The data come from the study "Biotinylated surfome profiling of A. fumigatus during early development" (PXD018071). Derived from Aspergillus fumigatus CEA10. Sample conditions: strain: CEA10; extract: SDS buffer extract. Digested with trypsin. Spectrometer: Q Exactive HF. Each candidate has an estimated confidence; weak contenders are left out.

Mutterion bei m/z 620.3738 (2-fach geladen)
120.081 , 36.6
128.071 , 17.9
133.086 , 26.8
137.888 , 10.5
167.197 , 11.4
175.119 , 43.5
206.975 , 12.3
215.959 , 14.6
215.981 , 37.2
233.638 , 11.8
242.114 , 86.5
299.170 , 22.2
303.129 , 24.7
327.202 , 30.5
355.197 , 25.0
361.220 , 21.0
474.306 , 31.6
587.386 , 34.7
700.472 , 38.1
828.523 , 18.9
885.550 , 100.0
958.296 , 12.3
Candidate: [+27.9949]-VNIGQIILSVR
ID confidence: high
Modified residues: formylation on the N-terminus
Formula: C55H98N16O16
Precursor mass error: -1.3 ppm
Share of listed intensity explained: 70%
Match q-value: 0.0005
From protein: 60S ribosomal protein L10 (AFUA_2G09210, Q4X1P8)
Precursor neutral mass: 1238.733 Da
Fragment ions:
175.119	y1 +R
361.220	y3 +SV
474.306	y4 +L
587.386	y5 +I
700.472	y6 +I
828.523	y7 +Q
885.550	y8 +G
128.071	b1 +[+27.9949]-V
242.114	b2 +N
355.197	b3 +I
327.202	a3
299.170	internal-IGQ